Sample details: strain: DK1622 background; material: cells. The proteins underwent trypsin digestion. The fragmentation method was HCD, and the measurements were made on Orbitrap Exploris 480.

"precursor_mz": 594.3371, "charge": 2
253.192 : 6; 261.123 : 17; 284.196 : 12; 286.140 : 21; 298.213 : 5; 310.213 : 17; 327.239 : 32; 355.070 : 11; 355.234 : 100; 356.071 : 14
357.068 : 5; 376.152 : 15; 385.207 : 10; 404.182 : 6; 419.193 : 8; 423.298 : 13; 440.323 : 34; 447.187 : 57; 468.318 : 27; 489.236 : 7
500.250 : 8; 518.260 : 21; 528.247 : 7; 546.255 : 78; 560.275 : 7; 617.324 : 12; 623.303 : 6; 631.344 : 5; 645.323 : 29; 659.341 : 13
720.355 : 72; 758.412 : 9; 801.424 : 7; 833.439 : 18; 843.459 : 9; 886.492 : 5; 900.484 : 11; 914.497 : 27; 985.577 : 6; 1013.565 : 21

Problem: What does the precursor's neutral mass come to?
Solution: The neutral mass is 1186.660 Da, from (m/z − 1.00728) × 2.

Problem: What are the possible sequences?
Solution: {"GIALLPYN[Deamidated]AVVG": "95%"}

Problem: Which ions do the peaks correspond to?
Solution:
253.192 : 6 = ?; 261.123 : 17 = ?; 284.196 : 12 = ?; 286.140 : 21 = int. N[Deamidated]AV; 298.213 : 5 = int. IAL; 310.213 : 17 = ?; 327.239 : 32 = a4; 355.070 : 11 = ?; 355.234 : 100 = b4; 356.071 : 14 = ?
357.068 : 5 = ?; 376.152 : 15 = int. PYN[Deamidated]; 385.207 : 10 = int. N[Deamidated]AVV; 404.182 : 6 = ?; 419.193 : 8 = ?; 423.298 : 13 = ?; 440.323 : 34 = a5; 447.187 : 57 = int. PYN[Deamidated]A; 468.318 : 27 = b5; 489.236 : 7 = int. LPYN[Deamidated]
500.250 : 8 = ?; 518.260 : 21 = ?; 528.247 : 7 = ?; 546.255 : 78 = int. PYN[Deamidated]AV; 560.275 : 7 = ?; 617.324 : 12 = ?; 623.303 : 6 = y6; 631.344 : 5 = ?; 645.323 : 29 = int. PYN[Deamidated]AVV; 659.341 : 13 = ?
720.355 : 72 = y7; 758.412 : 9 = ?; 801.424 : 7 = ?; 833.439 : 18 = y8; 843.459 : 9 = b8; 886.492 : 5 = ?; 900.484 : 11 = ?; 914.497 : 27 = b9; 985.577 : 6 = a10; 1013.565 : 21 = b10

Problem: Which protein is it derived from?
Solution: Small ribosomal subunit protein bS18 (rpsR, Q1D290), residues 120 to 131.

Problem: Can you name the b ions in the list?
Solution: b4, b5, b8, b9 and b10.